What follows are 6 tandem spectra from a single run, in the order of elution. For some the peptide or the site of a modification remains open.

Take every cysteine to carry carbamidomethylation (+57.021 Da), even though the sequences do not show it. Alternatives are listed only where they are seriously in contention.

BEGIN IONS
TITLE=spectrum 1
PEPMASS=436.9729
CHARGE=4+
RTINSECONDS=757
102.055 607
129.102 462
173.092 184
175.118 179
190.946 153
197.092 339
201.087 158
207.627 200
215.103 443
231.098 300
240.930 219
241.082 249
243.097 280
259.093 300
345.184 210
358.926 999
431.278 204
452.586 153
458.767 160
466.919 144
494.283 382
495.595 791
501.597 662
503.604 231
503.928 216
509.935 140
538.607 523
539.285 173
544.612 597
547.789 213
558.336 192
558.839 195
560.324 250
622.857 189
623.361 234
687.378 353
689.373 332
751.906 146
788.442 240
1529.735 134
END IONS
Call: (+42.01)-AEEEEKAKVEEQKR
Match probability: 99%
Competing matches: none
Modified residues: acetylation on the N-terminus
Bond coverage: 12 of 13
Fragment assignments: 175.118 = y1+ +R, 431.278 = y3+ +QK, 560.324 = y4+ +E, 689.373 = y5+ +E, 345.184 = y5++, 788.442 = y6+ +V, 458.767 = y7++ +K, 494.283 = y8++ +A, 558.336 = y9++ +K, 622.857 = y10++ +E, 687.378 = y11++ +E, 751.906 = y12++ +E, 501.597 = y12+++, 544.612 = y13+++ +E, 243.097 = b2+ +(+42.01)-AE, 207.627 = y3-NH3++, 215.103 = a2+, 102.055 = Imm-E, 558.839 = y9++ M+1, 623.361 = y10++ M+1

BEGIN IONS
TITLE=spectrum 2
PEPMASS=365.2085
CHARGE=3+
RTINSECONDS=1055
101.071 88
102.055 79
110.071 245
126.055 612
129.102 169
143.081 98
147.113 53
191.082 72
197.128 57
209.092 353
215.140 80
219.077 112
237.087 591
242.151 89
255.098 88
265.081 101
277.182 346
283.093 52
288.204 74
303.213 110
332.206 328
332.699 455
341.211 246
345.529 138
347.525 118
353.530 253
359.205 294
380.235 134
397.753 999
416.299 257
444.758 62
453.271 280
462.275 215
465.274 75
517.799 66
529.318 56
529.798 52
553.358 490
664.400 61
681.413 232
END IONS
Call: (+42.01)-QEIQHLRK
Match probability: 99%
Competing matches: none
Modified residues: acetylation on the N-terminus
Bond coverage: 7 of 7
Fragment assignments: 147.113 = y1+ +K, 303.213 = y2+ +R, 416.299 = y3+ +L, 553.358 = y4+ +H, 277.182 = y4++, 681.413 = y5+ +Q, 341.211 = y5++, 397.753 = y6++ +I, 462.275 = y7++ +E, 129.102 = y1-H2O+, 332.699 = y5-NH3++, 453.271 = y7-H2O++, 283.093 = b2-NH3+, 143.081 = a1+, 359.205 = prec-H2O+++, 242.151 = internal-IQ, 101.071 = Imm-Q, 102.055 = Imm-E, 110.071 = Imm-H

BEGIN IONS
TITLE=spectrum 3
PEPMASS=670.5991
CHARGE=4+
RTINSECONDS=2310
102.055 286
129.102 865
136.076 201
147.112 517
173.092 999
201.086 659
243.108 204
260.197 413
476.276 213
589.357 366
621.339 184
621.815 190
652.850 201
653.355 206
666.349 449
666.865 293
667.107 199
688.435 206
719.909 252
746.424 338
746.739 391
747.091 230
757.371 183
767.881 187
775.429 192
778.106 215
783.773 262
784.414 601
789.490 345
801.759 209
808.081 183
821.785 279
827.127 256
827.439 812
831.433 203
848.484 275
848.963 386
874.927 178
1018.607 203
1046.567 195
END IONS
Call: AENQAKDVQKEYEKTQTVLSELK
Match probability: 90%
Competing matches: none
Modified residues: none
Bond coverage: 7 of 22
Fragment assignments: 147.112 = y1+ +K, 260.197 = y2+ +L, 476.276 = y4+ +SE, 589.357 = y5+ +L, 688.435 = y6+ +V, 784.414 = y13++, 201.086 = b2+ +AE, 129.102 = y1-H2O+, 173.092 = a2+, 666.349 = prec-NH3++++, 102.055 = Imm-E, 136.076 = Imm-Y

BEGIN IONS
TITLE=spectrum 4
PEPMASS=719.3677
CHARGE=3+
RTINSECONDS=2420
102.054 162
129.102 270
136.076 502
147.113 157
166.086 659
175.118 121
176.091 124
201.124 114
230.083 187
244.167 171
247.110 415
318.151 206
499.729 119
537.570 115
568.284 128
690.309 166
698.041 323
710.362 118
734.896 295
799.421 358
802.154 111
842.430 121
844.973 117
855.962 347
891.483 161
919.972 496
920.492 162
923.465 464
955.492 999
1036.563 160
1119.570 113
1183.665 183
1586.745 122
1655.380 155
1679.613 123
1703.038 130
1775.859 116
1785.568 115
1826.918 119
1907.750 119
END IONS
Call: VM(+15.99)AGALEGDIFIGPKAEEHR
Match probability: 45%
Competing matches: VM(+15.99)AGALEGDLFIGPKAEEHR, 45%
Fragment assignments for the first candidate: 175.118 = y1+ +R, 923.465 = y8+, 1036.563 = y9+ +I, 919.972 = y17++, 955.492 = y18++ +A, 247.110 = b2+ +VM(+15.99), 318.151 = b3+ +A, 1826.918 = b18-H2O+, 102.054 = Imm-E

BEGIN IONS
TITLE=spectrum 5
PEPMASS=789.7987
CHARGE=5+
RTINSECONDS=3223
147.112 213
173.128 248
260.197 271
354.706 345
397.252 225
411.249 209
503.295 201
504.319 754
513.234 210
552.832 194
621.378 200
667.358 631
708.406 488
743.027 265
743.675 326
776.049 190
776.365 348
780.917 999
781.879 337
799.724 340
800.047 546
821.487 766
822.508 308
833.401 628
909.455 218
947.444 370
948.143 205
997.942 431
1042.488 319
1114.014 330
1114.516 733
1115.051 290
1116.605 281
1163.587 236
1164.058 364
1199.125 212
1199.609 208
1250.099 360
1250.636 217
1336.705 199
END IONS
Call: TVKHELLPSVNDITAVGPAHFYATN(+0.98)DHYFSDPFLK
Match probability: 55%
Competing matches: TVKHELLPSVNDITAVGPAHFYATNDHYFSDPFLK via the M+1 peak, 35%
Fragment assignments for the first candidate: 147.112 = y1+ +K, 260.197 = y2+ +L, 504.319 = y4+ +PF, 1114.516 = y19++, 1164.058 = y20++ +V, 776.365 = y20+++, 800.047 = y21+++ +A, 1250.099 = y22++ +T, 708.406 = b6+, 354.706 = b6++, 821.487 = b7+ +L, 411.249 = b7++, 503.295 = b9++ +PS, 552.832 = b10++ +V, 667.358 = b12++ +ND, 173.128 = a2+, 513.234 = internal-PSVND

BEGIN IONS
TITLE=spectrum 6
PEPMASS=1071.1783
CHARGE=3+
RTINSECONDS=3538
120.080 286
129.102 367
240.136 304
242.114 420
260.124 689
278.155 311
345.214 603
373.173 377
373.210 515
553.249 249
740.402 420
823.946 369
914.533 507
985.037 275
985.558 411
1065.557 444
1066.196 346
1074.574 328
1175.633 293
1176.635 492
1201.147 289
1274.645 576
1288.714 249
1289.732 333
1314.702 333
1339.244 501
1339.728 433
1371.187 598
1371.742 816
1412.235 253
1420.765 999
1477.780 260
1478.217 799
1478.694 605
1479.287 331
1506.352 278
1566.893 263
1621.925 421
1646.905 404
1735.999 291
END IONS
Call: (+42.01)-SKDYEFMWNPHLGYILTCPSNLGTGLR
Match probability: 55%
Competing matches: none
Fragment assignments: 985.037 = y18++, 373.173 = b3+ +(+42.01)-SKD, 240.136 = b2-H2O+, 120.080 = Imm-F

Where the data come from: Organism(s): Homo sapiens. The protease here was trypsin. The technique used to fragment the peptides was HCD.